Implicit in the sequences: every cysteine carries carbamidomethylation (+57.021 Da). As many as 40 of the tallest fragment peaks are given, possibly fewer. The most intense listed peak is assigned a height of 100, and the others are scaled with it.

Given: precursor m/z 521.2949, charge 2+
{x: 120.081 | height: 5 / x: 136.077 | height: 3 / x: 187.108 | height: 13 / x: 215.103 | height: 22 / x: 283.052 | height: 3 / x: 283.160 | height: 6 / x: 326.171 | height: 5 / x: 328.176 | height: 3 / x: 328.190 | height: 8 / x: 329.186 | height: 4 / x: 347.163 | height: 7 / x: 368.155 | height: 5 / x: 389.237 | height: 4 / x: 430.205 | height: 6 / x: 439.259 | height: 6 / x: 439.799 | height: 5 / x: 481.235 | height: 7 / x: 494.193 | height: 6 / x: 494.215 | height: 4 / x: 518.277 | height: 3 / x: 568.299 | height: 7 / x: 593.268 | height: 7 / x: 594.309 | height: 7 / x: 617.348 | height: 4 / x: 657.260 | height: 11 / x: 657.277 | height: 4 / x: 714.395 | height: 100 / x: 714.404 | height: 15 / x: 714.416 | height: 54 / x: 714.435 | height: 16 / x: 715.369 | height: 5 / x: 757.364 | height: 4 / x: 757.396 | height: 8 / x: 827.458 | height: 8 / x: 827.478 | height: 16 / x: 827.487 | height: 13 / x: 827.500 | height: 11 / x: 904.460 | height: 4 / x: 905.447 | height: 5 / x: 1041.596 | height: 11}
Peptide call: DVIPVELEK (very strong)
Modifications: none
Formula: C47H80N10O16
Calculated monoisotopic mass: 1040.5754 Da
Share of listed intensity explained: 19%
Cleavages seen: 5 of 8
Peak labels: 389.24 y3+, 518.28 y4+, 617.35 y5+, 714.40 y6+, 827.49 y7+, 215.10 b2+, 328.19 b3+, 187.11 a2+

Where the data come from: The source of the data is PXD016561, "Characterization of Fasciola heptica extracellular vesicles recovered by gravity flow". Sample organism: Fasciola hepatica. Proteins were subjected to digestion with trypsin.